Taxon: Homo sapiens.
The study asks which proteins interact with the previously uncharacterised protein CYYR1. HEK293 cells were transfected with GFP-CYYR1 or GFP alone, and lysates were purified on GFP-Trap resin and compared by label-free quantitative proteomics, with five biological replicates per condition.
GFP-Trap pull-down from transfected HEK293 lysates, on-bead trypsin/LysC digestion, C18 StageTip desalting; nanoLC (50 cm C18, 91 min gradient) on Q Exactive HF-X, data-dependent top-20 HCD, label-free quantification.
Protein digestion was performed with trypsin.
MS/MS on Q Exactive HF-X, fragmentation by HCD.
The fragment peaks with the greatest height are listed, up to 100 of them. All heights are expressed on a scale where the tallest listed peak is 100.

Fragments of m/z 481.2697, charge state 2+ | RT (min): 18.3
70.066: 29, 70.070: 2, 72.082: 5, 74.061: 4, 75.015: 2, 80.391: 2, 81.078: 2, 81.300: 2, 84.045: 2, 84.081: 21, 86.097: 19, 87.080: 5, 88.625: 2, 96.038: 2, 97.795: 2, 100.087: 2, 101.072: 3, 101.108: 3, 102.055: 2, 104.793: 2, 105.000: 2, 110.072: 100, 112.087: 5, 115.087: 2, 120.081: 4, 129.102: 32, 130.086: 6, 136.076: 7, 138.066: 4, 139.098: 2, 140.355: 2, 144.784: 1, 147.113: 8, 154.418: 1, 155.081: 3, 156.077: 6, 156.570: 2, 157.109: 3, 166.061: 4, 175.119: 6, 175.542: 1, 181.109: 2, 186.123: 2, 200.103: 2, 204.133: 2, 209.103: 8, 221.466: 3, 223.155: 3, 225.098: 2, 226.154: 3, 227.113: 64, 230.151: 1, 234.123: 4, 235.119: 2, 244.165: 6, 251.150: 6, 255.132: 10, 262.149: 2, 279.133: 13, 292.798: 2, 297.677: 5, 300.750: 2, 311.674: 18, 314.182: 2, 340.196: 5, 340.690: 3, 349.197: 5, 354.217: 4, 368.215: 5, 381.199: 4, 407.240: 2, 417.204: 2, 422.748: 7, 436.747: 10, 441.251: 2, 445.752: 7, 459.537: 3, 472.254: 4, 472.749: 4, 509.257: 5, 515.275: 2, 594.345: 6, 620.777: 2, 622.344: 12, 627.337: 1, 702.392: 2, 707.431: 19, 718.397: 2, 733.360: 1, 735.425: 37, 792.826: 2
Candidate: RSHQLIHA - fairly confident, 95%
Elemental formula: C41H68N16O11
Monoisotopic mass: 960.5253 Da
Intensity explained: 54%
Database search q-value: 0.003
From protein: Zinc finger CCCH-type antiviral protein 1-like (ZC3HAV1L, Q96H79)
Neutral mass: 960.525 Da
Peptide ends: one end was not made by the enzyme
Ions assigned:
84.045 → imm(Q-NH3)
86.097 → imm(L/I)
101.072 → imm(Q)
110.072 → imm(H)
112.087 → imm(R-NH3)
209.103 → y2-H2O+
223.155 → int(IH-CO)
225.098 → int(SH)
227.113 → y2+
251.150 → int(IH)
255.132 → b4++
311.674 → b5++
340.196 → y3+
368.215 → b6++
381.199 → b3+
436.747 → b7++
509.257 → b4+
594.345 → a5+
622.344 → b5+
707.431 → a6+
718.397 → y6+
735.425 → b6+